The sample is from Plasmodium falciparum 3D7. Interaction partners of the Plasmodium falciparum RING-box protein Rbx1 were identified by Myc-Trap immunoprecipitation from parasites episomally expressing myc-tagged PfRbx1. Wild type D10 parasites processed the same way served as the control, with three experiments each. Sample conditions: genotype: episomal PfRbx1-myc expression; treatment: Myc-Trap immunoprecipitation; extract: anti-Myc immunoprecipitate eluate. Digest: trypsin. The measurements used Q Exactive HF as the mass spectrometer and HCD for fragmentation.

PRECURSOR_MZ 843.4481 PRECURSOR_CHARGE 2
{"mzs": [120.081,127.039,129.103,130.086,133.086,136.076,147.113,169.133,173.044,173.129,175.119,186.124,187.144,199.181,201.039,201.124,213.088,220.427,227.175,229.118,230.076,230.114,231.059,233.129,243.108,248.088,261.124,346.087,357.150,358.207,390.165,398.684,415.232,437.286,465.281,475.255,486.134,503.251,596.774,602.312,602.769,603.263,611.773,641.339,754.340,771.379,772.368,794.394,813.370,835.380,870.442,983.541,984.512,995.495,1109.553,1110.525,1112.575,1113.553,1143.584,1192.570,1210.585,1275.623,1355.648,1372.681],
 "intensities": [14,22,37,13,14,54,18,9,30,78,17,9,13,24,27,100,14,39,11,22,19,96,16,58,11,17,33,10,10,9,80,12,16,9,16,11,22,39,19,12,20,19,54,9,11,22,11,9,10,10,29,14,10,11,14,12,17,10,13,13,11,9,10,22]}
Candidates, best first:
  SLLPYEIVNNQGKPN	99%
Precursor mass error: +1.9 ppm; Cleavages seen: 11 of 14; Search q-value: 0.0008; Protein's organism: Plasmodium falciparum
Peak identities:
| m/z | ion |
|---|---|
| 230.114 | y2 +PN |
| 358.207 | y3 +K |
| 415.232 | y4 +G |
| 771.379 | y7 +NNQ |
| 870.442 | y8 +V |
| 983.541 | y9 +I |
| 1112.575 | y10 +E |
| 1275.623 | y11 +Y |
| 1372.681 | y12 +P |
| 201.124 | b2 +SL |
| 1143.584 | b10 |
| 213.088 | y2-NH3 |
| 754.340 | y7-NH3 |
| 1355.648 | y12-NH3 |
| 173.129 | a2 |
| 357.150 | int NNQ |
| 390.165 | int PYE |
| 503.251 | int LPYE |
| 136.076 | Imm-Y |